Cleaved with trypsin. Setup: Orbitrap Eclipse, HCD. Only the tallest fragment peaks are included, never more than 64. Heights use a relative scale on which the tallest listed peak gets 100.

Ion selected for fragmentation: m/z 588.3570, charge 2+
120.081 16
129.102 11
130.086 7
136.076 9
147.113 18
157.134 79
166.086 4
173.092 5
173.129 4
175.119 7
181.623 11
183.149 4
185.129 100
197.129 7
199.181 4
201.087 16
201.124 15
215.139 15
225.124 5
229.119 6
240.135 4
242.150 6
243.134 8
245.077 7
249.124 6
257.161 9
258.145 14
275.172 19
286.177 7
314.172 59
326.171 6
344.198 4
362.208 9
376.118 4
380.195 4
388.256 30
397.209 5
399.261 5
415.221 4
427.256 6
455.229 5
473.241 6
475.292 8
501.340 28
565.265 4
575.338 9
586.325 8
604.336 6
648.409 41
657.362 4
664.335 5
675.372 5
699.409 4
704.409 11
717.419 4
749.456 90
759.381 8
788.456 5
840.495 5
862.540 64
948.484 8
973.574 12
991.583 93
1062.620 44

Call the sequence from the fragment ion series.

With m/z 588.3570 and charge 2+, the precursor has a neutral mass of 1174.699 Da.

From the C-terminus, the y series, with water plus one proton (19.018) as its origin:
y1 147.113: +128.095 = K
y2 275.172: +128.059 = Q
y3 388.256: +113.084 = L/I
y4 501.340: +113.084 = L/I
y5 648.409: +147.069 = F
y6 749.456: +101.047 = T
y7 862.540: +113.084 = L/I
y8 991.583: +129.043 = E
y9 1062.620: +71.037 = A
What remains between the final y ion and the whole peptide (MH+)? 113.09 = L/I

Take a proton (1.007) as the start and read the b series from the N-terminus:
b2 185.129: +184.122 = a gap that could be A + L/I
b3 314.172: +129.043 = E
b4 427.256: +113.084 = L/I
b6 675.372: +248.116 = a gap that could be F + T
b7 788.456: +113.084 = L/I
Step from the final b ion to the whole peptide (MH+ - H2O): 369.24 = an unresolved gap

Peptide matched to the spectrum: LAELTFLLQK, computed mass 1174.696 Da. The ladders do not distinguish L from I.

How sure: 0.99
Explained peaks: {"y1": 147.113, "y2": 275.172, "y3": 388.256, "y4": 501.340, "y5": 648.409, "y6": 749.456, "y7": 862.540, "y8": 991.583, "y9": 1062.620, "b2": 185.129, "b3": 314.172, "b4": 427.256, "b6": 675.372, "b7": 788.456, "y1-H2O": 129.102, "y1-NH3": 130.086, "y2-H2O": 257.161, "y2-NH3": 258.145, "y8-H2O": 973.574, "b6-H2O": 657.362, "a2": 157.134, "a3": 286.177, "a4": 399.261, "int. AE-CO": 173.092, "int. LT-H2O": 197.129, "int. AE": 201.087, "int. LT": 215.139, "int. EL-H2O": 225.124, "int. LQ": 242.150, "int. EL": 243.134, "int. TF": 249.124, "int. LTF-H2O": 344.198, "int. LTF": 362.208, "int. AELT": 415.221, "int. LTFL": 475.292, "Imm-F": 120.081}